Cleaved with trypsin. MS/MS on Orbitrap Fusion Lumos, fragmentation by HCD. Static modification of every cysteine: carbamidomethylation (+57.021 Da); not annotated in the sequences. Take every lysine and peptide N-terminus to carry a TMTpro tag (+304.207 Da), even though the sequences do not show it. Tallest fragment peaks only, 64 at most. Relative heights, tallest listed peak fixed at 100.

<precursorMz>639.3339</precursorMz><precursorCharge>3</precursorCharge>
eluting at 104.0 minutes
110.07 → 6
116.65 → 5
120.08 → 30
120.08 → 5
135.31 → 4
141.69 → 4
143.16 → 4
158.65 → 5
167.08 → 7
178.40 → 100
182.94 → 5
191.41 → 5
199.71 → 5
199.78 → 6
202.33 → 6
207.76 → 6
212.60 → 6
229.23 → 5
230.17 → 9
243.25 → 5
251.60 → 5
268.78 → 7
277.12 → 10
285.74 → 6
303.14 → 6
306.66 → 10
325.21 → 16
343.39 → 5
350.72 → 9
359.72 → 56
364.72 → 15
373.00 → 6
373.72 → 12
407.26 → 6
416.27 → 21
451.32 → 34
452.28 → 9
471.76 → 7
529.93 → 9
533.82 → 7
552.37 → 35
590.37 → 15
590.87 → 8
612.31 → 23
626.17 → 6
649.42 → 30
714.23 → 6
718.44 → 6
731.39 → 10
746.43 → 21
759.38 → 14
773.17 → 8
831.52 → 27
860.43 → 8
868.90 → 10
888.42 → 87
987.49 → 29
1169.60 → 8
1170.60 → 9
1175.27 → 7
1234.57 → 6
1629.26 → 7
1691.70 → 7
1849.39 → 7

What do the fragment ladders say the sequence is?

Precursor m/z 639.3339, charge 3+, neutral mass 1914.980 Da.

y ions, from the C-terminus, starting at water plus a proton (19.018):
y1 451.32: +432.30 = K(+304.21)
y2 552.37: +101.05 = T
y3 649.42: +97.05 = P
Last y ion to MH+: 1266.57 = unidentified residues

Start at 1.007 (a proton) and follow the b series from the N-terminus:
b1 452.28: +451.27 = F with the terminal +304.21
b2 612.31: +160.03 = C(+57.02)
b3 759.38: +147.07 = F
b4 888.42: +129.04 = E
b5 987.49: +99.07 = V

b 987.49 plus y 649.42 differs from the neutral mass plus two protons by 280.08 = unidentified residues

These steps get as far as FCFEV[gap 280.08]PTK, leaving the gaps open.

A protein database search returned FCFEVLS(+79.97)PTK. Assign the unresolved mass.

LS(+79.97) weighs 280.082, for the gap of 280.08.
The whole peptide comes to 1914.981 Da, against 1914.980 measured.

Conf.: 99%
Assigned peaks: 120.08 = imm(F); 277.12 = FE internal; 325.21 = y3++; 359.72 = y4-H3PO4++; 416.27 = y5-H3PO4++; 451.32 = y1; 452.28 = b1; 552.37 = y2; 612.31 = b2; 649.42 = y3; 718.44 = y4-H3PO4; 731.39 = a3; 759.38 = b3; 831.52 = y5-H3PO4; 860.43 = a4; 888.42 = b4; 987.49 = b5; 1169.60 = b7-H3PO4; 1170.60 = b7-H3PO4 iso1